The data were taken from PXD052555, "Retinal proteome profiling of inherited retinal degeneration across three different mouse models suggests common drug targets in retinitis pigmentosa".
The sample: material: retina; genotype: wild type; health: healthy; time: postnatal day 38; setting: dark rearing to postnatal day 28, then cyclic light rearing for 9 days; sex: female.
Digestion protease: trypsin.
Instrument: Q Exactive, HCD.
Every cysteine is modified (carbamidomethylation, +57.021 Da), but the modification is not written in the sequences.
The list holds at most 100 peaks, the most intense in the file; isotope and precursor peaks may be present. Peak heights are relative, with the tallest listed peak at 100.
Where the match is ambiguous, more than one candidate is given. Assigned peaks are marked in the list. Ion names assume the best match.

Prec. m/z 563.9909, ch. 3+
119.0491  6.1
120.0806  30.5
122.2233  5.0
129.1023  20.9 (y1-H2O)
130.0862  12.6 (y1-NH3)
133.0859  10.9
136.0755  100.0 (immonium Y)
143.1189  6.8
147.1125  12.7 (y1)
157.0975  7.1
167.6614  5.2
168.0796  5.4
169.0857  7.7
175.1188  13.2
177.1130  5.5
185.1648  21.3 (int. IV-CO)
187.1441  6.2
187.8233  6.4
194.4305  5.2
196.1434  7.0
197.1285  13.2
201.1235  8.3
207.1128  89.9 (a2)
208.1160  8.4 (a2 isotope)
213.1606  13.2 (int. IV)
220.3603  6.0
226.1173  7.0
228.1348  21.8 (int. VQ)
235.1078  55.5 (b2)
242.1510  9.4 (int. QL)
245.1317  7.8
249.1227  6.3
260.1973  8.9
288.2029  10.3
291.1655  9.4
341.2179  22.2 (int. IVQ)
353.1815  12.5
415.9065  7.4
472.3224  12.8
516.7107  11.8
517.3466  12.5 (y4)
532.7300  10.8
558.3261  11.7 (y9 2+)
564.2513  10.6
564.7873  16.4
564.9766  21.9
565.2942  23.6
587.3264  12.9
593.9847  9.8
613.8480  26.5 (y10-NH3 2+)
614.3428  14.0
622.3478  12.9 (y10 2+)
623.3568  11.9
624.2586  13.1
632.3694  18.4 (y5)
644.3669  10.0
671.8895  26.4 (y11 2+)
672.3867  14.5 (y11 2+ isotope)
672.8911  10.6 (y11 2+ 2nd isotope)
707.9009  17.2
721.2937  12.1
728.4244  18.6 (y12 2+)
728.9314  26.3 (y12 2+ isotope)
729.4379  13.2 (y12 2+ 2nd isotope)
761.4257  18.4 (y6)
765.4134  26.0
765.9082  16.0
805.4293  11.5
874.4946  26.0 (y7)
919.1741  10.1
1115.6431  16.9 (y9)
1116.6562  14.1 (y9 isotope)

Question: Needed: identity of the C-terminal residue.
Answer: K, that is, lysine.

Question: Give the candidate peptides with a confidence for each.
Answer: AYIVQLQIEDLTRK, probability 0.99

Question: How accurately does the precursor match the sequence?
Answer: Compared with the calculated m/z (563.9893), the error amounts to +2.8 ppm.

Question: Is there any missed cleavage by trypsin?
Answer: It contains 1, located after R13.

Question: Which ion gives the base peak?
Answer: m/z: 136.0755 | Ion: immonium Y | Description: the immonium ion of tyrosine

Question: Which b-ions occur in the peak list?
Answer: b2.